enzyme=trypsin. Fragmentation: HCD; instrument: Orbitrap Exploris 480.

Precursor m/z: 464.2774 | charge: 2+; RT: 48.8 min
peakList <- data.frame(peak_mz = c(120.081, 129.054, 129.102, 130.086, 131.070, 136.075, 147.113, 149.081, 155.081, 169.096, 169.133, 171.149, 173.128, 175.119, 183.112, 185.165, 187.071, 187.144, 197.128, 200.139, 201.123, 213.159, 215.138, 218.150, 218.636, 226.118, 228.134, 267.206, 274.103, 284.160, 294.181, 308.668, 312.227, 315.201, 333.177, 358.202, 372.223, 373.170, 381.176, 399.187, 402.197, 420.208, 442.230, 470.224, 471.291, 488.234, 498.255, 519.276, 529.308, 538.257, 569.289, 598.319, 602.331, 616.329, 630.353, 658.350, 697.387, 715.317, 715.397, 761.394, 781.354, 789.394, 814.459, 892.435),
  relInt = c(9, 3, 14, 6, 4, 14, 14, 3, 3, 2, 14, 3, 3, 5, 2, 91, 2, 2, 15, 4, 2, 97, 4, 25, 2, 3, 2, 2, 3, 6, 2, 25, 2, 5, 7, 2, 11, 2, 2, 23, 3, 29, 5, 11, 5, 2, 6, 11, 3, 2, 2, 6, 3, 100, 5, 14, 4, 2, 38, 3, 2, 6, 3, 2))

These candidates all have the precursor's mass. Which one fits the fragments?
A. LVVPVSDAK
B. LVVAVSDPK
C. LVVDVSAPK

A = LVVPVSDAK. Matches (b and y ions) = 12 for A, 8 for B and 9 for C.

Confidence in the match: 99%
Peak identities:
y1-H2O 129.102
y1-NH3 130.086
y1 147.113
int. VP-CO 169.133
a2 185.165
int. DA 187.071
int. VP 197.128
y2-H2O 200.139
y2-NH3 201.123
b2 213.159
y2 218.150
int. SDA 274.103
int. PVS 284.160
y6 2+ 308.668
b3 312.227
y3 333.177
y7 2+ 358.202
int. VSDA 373.170
int. PVSD 399.187
y4-H2O 402.197
y4 420.208
int. PVSDA 470.224
y5 519.276
y6-H2O 598.319
y6 616.329
y7-H2O 697.387
y7 715.397
y8 814.459